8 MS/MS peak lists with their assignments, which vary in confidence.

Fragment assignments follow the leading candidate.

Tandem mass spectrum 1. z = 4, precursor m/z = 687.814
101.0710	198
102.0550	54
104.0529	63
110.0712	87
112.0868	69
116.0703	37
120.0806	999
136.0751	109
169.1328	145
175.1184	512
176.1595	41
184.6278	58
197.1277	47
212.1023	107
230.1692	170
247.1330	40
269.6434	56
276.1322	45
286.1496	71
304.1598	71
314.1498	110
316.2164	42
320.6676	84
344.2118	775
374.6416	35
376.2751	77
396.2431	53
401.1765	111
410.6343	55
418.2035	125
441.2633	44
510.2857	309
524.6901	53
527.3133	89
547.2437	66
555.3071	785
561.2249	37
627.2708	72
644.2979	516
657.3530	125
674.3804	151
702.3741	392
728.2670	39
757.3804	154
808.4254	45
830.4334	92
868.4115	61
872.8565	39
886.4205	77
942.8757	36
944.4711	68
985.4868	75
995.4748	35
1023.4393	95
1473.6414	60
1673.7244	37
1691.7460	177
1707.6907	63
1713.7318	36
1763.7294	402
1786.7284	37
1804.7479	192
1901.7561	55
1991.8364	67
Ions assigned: 101.0710 immonium Q; 102.0550 immonium E; 112.0868 immonium R-NH3; 120.0806 immonium F; 136.0751 immonium Y; 169.1328 int(PV-CO); 175.1184 y1; 197.1277 int(PV); 212.1023 int(PN); 230.1692 intact tag; 276.1322 int(FQ); 286.1496 y2-H2O; 304.1598 y2; 316.2164 a1; 344.2118 b1; 401.1765 y3-NH3; 418.2035 y3; 441.2633 b2; 527.3133 a3; 547.2437 y4; 555.3071 b3; 561.2249 y9-NH3^2; 627.2708 y5-NH3; 644.2979 y5; 674.3804 a4; 702.3741 b4; 757.3804 y6; 830.4334 b5; 868.4115 y7-H2O; 886.4205 y7; 944.4711 b6; 985.4868 y8; 1707.6907 y13; 1763.7294 b12; 1786.7284 y14-H2O; 1804.7479 y14; 1901.7561 y15-NH3; 1991.8364 b14
Candidates:
- (tmt)-NPNFQNPVC(cam)YFDVELPENER and a potassium ion in place of a proton (+37.956 Da), position not fixed by the fragments (high)

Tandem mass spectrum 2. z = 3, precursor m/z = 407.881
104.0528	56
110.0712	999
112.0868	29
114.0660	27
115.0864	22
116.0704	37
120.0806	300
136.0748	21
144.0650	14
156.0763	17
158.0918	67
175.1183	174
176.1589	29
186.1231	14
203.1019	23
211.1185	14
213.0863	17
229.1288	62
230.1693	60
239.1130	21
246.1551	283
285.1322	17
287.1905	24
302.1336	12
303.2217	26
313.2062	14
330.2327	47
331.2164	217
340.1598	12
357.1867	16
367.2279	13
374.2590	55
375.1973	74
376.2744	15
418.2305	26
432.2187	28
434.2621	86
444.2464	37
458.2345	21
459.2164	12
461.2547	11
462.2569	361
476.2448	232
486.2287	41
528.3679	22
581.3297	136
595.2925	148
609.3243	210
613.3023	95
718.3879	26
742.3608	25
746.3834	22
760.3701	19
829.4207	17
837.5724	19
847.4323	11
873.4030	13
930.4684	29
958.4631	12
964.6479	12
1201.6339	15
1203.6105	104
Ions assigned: 104.0528 immonium M; 110.0712 immonium H; 112.0868 immonium R-NH3; 120.0806 immonium F; 158.0918 y1-NH3; 175.1183 y1; 211.1185 int(HT-CO); 229.1288 y2-NH3; 230.1693 intact tag; 239.1130 int(HT); 246.1551 y2; 285.1322 int(FH); 302.1336 int(TEA); 303.2217 a1; 331.2164 b1; 357.1867 y3-H2O; 375.1973 y3; 434.2621 a2; 444.2464 b2-H2O; 458.2345 y4-H2O; 459.2164 y4-NH3; 462.2569 b2; 476.2448 y4; 581.3297 a3; 595.2925 y5-H2O; 609.3243 b3; 613.3023 y5; 718.3879 a4; 742.3608 y6-H2O; 746.3834 b4; 760.3701 y6; 829.4207 b5-H2O; 847.4323 b5; 873.4030 y7-H2O; 958.4631 b6-H2O
Candidates:
- (tmt)-TMFHTEAR (very high)

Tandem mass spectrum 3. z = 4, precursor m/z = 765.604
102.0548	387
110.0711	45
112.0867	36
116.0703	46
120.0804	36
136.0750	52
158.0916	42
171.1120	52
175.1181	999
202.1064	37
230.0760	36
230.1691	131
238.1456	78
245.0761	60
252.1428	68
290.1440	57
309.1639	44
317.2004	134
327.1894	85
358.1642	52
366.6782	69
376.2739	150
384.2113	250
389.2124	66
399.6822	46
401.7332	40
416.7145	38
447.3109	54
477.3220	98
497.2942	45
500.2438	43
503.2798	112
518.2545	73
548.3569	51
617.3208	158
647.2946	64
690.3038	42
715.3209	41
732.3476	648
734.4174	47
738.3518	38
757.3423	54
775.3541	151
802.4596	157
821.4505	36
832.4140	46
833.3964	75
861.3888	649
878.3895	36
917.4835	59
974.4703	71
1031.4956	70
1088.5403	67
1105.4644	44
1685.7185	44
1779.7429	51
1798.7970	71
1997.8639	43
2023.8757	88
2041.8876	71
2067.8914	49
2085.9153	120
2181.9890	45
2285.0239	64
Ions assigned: 102.0548 immonium E; 112.0867 immonium R-NH3; 158.0916 y1-NH3; 171.1120 int(LG); 175.1181 y1; 230.0760 int(ND); 230.1691 intact tag; 245.0761 int(DE); 290.1440 y2; 317.2004 b1; 389.2124 y3; 500.2438 y4-H2O; 503.2798 b2; 518.2545 y4; 617.3208 b3; 647.2946 y5; 715.3209 b4-NH3; 732.3476 b4; 757.3423 y6-H2O; 775.3541 y6; 833.3964 a5; 861.3888 b5; 974.4703 b6; 1031.4956 b7; 1685.7185 y14; 1798.7970 y15; 2067.8914 y18-H2O; 2085.9153 y18; 2285.0239 b18
Candidates:
- (tmt)-SWNDELGTELLSQLTSQDQEEVDR, carrying a calcium ion in place of two protons (+37.947 Da) at an undetermined site (high)

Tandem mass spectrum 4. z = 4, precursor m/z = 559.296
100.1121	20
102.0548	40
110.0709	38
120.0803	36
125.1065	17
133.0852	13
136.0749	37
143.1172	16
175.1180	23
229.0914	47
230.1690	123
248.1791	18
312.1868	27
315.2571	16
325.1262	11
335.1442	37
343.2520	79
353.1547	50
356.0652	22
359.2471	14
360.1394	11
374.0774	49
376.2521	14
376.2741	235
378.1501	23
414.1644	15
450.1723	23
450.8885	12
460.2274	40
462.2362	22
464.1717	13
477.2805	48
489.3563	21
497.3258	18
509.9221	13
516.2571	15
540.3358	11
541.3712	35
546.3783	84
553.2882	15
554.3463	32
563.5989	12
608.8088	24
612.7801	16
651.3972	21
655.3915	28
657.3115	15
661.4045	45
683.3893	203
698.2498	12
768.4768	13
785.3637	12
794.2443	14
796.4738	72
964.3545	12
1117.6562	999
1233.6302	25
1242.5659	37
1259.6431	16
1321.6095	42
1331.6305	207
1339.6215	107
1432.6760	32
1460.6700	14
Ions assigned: 102.0548 immonium E; 230.1690 intact tag; 315.2571 a1; 343.2520 b1; 359.2471 y1-NH3; 376.2741 y1; 489.3563 y2; 497.3258 b3; 546.3783 y3; 554.3463 b4; 612.7801 y9-H2O^2; 655.3915 a5; 661.4045 y4; 683.3893 b5; 768.4768 a6; 796.4738 b6; 1242.5659 y9; 1321.6095 y10-H2O; 1331.6305 b11; 1339.6215 y10; 1432.6760 a12; 1460.6700 b12
Candidates:
- (tmt)-LPGGELVPGEDEIDGLK(tmt), carrying a calcium ion in place of two protons (+37.947 Da) at an undetermined site (high)

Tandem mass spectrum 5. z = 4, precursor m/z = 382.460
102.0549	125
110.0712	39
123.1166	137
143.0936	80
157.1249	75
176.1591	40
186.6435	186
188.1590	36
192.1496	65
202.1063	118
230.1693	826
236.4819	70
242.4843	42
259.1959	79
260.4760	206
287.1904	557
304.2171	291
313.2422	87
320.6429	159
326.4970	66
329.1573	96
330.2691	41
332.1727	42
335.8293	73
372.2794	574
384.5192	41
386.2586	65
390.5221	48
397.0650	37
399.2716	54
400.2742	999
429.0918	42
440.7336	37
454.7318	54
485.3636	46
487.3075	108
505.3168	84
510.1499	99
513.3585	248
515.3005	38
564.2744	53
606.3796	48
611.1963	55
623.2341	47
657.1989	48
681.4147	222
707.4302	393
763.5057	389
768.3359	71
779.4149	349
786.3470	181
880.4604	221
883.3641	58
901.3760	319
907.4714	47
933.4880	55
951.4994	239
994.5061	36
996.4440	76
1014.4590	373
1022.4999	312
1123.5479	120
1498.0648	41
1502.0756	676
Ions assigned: 102.0549 immonium E; 230.1693 intact tag; 259.1959 a1; 287.1904 b1; 372.2794 a2; 397.0650 int(D(ca)EN); 400.2742 b2; 485.3636 a3; 487.3075 y2-H2O; 505.3168 y2; 510.1499 int(LD(ca)EN); 513.3585 b3; 564.2744 y7^2; 779.4149 b5; 883.3641 y5-H2O; 901.3760 y5; 994.5061 a7; 996.4440 y6-H2O; 1014.4590 y6; 1022.4999 b7
Candidates:
- (tmt)-GILLDENEK(tmt), carrying a calcium ion in place of two protons (+37.947 Da) at an undetermined site (high)

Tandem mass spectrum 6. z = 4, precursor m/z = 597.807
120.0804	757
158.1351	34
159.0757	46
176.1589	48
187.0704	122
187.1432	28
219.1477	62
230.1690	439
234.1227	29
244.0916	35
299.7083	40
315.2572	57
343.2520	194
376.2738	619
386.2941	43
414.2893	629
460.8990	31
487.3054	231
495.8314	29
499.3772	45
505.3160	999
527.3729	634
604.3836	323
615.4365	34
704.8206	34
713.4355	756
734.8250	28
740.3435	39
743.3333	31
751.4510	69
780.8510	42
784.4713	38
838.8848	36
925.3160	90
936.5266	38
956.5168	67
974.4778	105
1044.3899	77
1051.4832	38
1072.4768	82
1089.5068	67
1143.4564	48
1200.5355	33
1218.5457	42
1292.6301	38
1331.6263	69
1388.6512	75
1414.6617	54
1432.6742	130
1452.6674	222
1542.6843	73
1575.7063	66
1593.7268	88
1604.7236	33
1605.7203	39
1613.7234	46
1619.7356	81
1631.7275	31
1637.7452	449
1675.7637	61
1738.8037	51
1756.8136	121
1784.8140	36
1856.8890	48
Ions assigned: 120.0804 immonium F; 159.0757 int(AD-CO); 187.0704 int(AD); 230.1690 intact tag; 244.0916 int(DAG); 315.2572 a1; 343.2520 b1; 376.2738 y1; 386.2941 a2; 414.2893 b2; 487.3054 y2-H2O; 499.3772 a3; 505.3160 y2; 527.3729 b3; 604.3836 y3; 713.4355 b5; 751.4510 y4; 784.4713 b6; 936.5266 y6; 956.5168 b8; 1072.4768 y7-NH3; 1089.5068 y7; 1200.5355 y8-H2O; 1218.5457 y8; 1331.6263 y9; 1414.6617 y10-H2O; 1432.6742 y10; 1452.6674 b12; 1604.7236 y12; 1605.7203 y12+i; 1619.7356 b14-H2O; 1637.7452 b14; 1675.7637 y13; 1756.8136 a15; 1784.8140 b15
Candidates:
- (tmt)-LALADAGDTLEDANFVEK(tmt) with a potassium ion in place of a proton (+37.956 Da); the site is not settled (high)

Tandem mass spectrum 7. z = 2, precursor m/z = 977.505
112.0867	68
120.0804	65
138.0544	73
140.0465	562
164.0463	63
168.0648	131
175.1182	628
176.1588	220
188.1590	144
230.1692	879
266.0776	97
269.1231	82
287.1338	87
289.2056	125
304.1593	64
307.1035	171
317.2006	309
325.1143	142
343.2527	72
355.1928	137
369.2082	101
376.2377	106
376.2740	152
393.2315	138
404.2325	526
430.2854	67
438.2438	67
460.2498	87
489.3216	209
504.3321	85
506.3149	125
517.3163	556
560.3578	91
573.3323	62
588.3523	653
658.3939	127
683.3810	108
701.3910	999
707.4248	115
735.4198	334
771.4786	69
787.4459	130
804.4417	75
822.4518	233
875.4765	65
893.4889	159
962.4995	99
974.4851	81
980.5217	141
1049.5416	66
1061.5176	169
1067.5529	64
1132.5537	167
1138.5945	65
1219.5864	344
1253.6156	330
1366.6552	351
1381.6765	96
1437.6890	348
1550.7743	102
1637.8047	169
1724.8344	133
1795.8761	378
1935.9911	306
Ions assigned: 112.0867 immonium R-NH3; 120.0804 immonium F; 175.1182 y1; 230.1692 intact tag; 287.1338 y2-NH3; 289.2056 a1; 304.1593 y2; 317.2006 b1; 376.2377 a2; 404.2325 b2; 460.2498 y4; 489.3216 a3; 517.3163 b3; 560.3578 a4; 573.3323 y5; 588.3523 b4; 701.3910 y6; 707.4248 a5; 735.4198 b5; 804.4417 b6-H2O; 822.4518 b6; 875.4765 b7-H2O; 893.4889 b7; 974.4851 y9; 980.5217 b8; 1049.5416 b9-H2O; 1061.5176 y10; 1067.5529 b9; 1132.5537 y11; 1138.5945 b10; 1219.5864 y12; 1253.6156 b11; 1366.6552 y13; 1381.6765 b12; 1437.6890 y14; 1550.7743 y15; 1637.8047 y16
Candidates:
- (tmt)-SSLAFSASSADQLGVQ(deam)R (very high)

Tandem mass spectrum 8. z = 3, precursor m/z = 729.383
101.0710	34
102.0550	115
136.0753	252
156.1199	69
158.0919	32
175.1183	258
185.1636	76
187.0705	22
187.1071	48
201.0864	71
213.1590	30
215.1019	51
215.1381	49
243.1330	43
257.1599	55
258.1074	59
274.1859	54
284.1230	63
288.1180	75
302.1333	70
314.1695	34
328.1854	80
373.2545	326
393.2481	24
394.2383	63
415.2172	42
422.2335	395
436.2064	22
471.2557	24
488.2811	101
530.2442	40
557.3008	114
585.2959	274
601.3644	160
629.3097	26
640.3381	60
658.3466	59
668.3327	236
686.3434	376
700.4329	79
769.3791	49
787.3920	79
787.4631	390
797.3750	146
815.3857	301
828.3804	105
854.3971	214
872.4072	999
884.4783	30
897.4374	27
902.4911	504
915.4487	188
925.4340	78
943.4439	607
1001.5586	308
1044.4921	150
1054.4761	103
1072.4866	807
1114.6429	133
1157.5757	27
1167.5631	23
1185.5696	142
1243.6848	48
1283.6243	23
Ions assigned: 102.0550 immonium E; 136.0753 immonium Y; 158.0919 y1-NH3; 175.1183 y1; 787.4631 b5; 884.4783 b6-H2O; 902.4911 b6; 1001.5586 b7; 1114.6429 b8; 1243.6848 b9
Candidates:
- (tmt)-LEPFADVLERYHGDHR isolated at M+3 (low)

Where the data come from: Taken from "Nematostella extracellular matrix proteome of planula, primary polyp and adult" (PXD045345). The sample was taken from Nematostella vectensis. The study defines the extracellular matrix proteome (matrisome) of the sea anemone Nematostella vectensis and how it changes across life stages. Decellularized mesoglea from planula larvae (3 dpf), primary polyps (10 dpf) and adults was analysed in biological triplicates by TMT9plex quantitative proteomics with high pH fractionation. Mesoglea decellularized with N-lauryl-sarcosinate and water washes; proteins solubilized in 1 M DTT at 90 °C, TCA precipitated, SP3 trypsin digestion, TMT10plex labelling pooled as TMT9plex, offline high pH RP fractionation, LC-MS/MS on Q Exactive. The peptides result from digestion with trypsin. Instrument | Q Exactive.